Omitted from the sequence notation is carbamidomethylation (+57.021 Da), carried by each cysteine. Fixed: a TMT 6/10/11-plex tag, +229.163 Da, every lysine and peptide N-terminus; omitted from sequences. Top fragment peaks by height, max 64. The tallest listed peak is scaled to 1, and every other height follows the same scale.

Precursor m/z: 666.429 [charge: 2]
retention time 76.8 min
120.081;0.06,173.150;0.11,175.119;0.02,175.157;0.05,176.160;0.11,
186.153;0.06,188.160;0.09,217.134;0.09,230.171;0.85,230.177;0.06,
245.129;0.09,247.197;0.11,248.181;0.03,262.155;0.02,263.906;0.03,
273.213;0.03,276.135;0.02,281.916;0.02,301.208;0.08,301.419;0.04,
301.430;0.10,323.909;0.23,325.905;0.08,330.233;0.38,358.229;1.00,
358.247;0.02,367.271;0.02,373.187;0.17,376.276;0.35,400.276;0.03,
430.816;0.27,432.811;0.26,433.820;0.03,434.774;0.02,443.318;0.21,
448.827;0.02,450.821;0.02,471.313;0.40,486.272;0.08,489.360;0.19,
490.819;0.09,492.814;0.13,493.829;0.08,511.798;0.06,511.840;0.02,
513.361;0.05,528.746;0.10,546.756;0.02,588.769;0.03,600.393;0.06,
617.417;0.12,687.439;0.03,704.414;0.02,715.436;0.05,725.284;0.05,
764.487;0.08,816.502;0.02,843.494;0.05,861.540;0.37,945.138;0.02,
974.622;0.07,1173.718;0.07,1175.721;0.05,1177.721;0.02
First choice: QLPFQLK (firm)
Modified residues: only the fixed ones
Formula: C58[13C]8H108N12[15N]2O14
Calculated monoisotopic mass: 1330.8379 Da
Matched intensity: 63%
Cleavages seen: 6 of 6
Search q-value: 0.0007
From protein: Zinc finger ZZ-type and EF-hand domain-containing protein 1 (Zzef1, Q5SSH7)
Location: 2195-2201
Explained peaks:
| m/z | ion |
|---|---|
| 120.08 | imm. F |
| 217.13 | int PF-CO |
| 230.17 | cleaved tag |
| 245.13 | int PF |
| 276.14 | int FQ |
| 330.23 | a1 |
| 358.23 | b1 |
| 373.19 | int PFQ |
| 376.28 | y1 |
| 443.32 | a2 |
| 471.31 | b2 |
| 486.27 | int LPFQ |
| 489.36 | y2 |
| 600.39 | y3-NH3 |
| 617.42 | y3 |
| 687.44 | a4 |
| 715.44 | b4 |
| 764.49 | y4 |
| 843.49 | b5 |
| 861.54 | y5 |
| 974.62 | y6 |

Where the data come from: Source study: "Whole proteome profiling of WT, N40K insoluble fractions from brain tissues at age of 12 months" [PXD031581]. Material from Mus musculus was analysed. Sample details: run type: fraction series; material: hippocampus; time: 12 months of age; extract: RIPA-insoluble fraction (8 M urea, 2% SDS); tmt mix: wild type and N40K transgenic; fraction: 35. Enzyme used for proteolysis: trypsin. Instrument: Q Exactive HF; fragmentation: HCD.